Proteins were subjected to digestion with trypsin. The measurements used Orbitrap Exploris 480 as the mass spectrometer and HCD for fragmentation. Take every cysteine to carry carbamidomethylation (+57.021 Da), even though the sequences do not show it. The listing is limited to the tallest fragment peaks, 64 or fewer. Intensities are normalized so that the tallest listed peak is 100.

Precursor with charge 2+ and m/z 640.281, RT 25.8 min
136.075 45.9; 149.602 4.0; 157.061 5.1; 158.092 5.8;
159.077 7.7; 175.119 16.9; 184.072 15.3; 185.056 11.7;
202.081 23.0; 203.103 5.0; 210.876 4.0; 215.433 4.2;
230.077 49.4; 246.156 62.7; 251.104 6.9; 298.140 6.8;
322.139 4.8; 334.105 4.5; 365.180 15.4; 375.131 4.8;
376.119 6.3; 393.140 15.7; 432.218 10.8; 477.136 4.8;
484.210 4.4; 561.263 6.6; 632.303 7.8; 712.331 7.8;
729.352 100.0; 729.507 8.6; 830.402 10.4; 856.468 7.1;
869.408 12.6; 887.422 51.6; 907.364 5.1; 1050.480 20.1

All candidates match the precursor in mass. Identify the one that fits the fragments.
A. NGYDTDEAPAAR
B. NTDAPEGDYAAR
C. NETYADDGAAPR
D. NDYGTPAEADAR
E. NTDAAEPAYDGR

Option D. Matching the b and y ions to the spectrum gives 5 for A, 2 for B, 1 for C, 12 for D and 1 for E.

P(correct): 0.99
Peak labels:
136.075  Y immonium
158.092  y1-NH3
159.077  int. GT
175.119  y1
202.081  a2
230.077  b2
246.156  y2
298.140  int. PAE
322.139  int. YGT
365.180  y7 2+
375.131  b3-H2O
393.140  b3
432.218  y4
561.263  y5
632.303  y6
712.331  y7-NH3
729.352  y7
830.402  y8
869.408  y9-H2O
887.422  y9
1050.480  y10